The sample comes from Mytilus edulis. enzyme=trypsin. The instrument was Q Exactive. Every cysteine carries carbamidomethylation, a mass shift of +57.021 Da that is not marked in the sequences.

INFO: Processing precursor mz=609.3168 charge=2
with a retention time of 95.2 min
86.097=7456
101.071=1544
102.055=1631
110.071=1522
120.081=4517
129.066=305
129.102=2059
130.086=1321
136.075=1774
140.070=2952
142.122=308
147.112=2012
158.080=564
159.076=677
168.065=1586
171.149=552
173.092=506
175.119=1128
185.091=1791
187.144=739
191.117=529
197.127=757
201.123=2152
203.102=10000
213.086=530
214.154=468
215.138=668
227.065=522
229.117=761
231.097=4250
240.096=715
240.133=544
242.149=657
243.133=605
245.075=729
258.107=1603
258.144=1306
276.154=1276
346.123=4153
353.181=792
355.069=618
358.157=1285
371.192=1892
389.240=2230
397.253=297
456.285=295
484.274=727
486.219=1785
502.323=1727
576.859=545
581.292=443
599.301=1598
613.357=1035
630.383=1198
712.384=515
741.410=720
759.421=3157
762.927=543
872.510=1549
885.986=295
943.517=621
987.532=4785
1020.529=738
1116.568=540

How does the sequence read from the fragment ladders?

The precursor appears at m/z 609.3168 with charge 2+; its neutral mass is 1216.619 Da.

Here is the y series, read from the C-terminus and starting from water plus a proton (19.018):
y1 147.112: +128.094 = K
y2 276.154: +129.042 = E
y3 389.240: +113.086 = L/I
y4 502.323: +113.083 = L/I
y5 630.383: +128.060 = Q
y6 759.421: +129.038 = E
y7 872.510: +113.089 = L/I
y8 987.532: +115.022 = D
y9 1116.568: +129.036 = E
MH+ exceeds the last y ion by 101.06, corresponding to T

With a proton (1.007) as the starting point, the b ladder from the N-terminus reads:
b2 231.097: +230.090 = tentatively E + T, or M + V, order unknown
b3 346.123: +115.026 = D

The spectrum matches TEDIEQLLEK, whose calculated mass is 1216.619 Da. These steps cannot tell L from I.

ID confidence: 99%
Fragment matches: 86.10 imm L/I | 101.07 imm Q | 102.06 imm E | 129.10 y1-H2O | 130.09 y1-NH3 | 147.11 y1 | 201.12 DI-CO internal | 203.10 a2 | 213.09 b2-H2O | 214.15 QL-CO internal | 215.14 IE-CO internal | 227.07 ED-H2O internal | 229.12 DI internal | 231.10 b2 | 240.10 EQ-H2O internal | 242.15 QL internal | 243.13 IE internal | 245.08 ED internal | 258.11 EQ internal | 258.14 y2-H2O | 276.15 y2 | 346.12 b3 | 353.18 IEQ-H2O internal | 358.16 EDI internal | 371.19 IEQ internal | 389.24 y3 | 484.27 IEQL internal | 486.22 DIEQ internal | 502.32 y4 | 613.36 y5-NH3 | 630.38 y5 | 741.41 y6-H2O | 759.42 y6 | 872.51 y7 | 987.53 y8 | 1116.57 y9